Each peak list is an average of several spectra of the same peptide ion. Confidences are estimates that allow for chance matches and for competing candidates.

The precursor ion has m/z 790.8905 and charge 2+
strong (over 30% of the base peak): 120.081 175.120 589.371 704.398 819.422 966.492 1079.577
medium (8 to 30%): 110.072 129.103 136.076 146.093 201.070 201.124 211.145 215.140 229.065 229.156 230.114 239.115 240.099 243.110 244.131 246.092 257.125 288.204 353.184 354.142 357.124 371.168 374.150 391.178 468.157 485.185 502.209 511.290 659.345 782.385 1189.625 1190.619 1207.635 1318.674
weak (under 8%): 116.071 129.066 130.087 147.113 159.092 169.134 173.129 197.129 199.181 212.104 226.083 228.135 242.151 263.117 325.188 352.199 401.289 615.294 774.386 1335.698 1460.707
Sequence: MNQQLFDDSTLIR
Conf.: confident
Other possibilities: none
Modifications: none
Elemental formula: C67H109N19O23S
Calculated monoisotopic mass: 1579.7664 Da
Intensity explained: 67%
Cleavages seen: 10 of 12
Stretches of unproven order: M1-N2, S9-T10
Peak assignments: 120.081 [imm(F)], 175.120 [y1], 197.129 [internal TL-H2O], 215.140 [internal TL], 229.065 [b2-NH3], 242.151 [internal QL], 243.110 [internal NQ], 246.092 [b2], 257.125 [internal QQ], 288.204 [y2], 357.124 [b3-NH3], 371.168 [internal NQQ], 374.150 [b3], 401.289 [y3], 485.185 [b4-NH3], 502.209 [b4], 589.371 [y5], 615.294 [b5], 659.345 [y11-H2O++], 704.398 [y6], 782.385 [precursor-NH3++], 819.422 [y7], 966.492 [y8], 1079.577 [y9], 1189.625 [y10-H2O], 1190.619 [y10-NH3], 1207.635 [y10], 1318.674 [y11-NH3], 1335.698 [y11]

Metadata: Source species: Escherichia coli. Fragmentation was carried out by HCD.